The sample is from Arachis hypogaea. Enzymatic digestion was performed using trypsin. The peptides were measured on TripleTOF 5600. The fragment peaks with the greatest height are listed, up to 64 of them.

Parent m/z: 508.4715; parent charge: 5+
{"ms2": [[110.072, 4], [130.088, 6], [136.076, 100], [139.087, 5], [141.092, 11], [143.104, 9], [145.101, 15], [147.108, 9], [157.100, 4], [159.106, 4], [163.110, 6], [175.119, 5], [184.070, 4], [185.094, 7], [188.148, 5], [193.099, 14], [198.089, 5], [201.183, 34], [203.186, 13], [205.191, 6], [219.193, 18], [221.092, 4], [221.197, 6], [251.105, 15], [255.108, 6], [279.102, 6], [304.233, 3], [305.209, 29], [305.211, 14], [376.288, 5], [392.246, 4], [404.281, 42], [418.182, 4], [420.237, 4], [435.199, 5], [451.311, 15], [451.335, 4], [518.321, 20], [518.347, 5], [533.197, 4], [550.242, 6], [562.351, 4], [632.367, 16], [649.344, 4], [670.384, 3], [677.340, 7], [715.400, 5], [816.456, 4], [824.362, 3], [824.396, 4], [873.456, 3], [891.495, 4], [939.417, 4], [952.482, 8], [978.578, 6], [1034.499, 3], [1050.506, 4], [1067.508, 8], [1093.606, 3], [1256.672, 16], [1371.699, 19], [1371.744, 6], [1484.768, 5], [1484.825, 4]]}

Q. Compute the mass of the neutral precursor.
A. The m/z less the proton mass (1.00728), all multiplied by 5, is 2537.321 Da.

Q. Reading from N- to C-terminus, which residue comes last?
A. K (lysine).

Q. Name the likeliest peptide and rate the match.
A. (+304.21)-VNNTTGYIDYDRLEEK(+304.21)
ID confidence: 99%

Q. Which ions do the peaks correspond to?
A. y1+ (451.31); y5+ (978.58); y6+ (1093.61); y7+ (1256.67); y8+ (1371.70); y9+ (1484.77); b1+ (404.28); b2+ (518.32); b3+ (632.37); b6+ (891.50); y2-H2O+ (562.35); y8-H2O++ (677.34); b4-H2O+ (715.40); b5-H2O+ (816.46); b6-H2O+ (873.46); a1+ (376.29); GY internal (221.09); YDR internal (435.20); immonium Y (136.08); cleaved tag (305.21)

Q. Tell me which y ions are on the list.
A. y1, y5, y6, y7, y8 and y9.

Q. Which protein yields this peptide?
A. Serine hydroxymethyltransferase (Ahy_B03g061764, A0A444ZRW6), residues 161 to 176 (not unique: other genes encoding it, 2).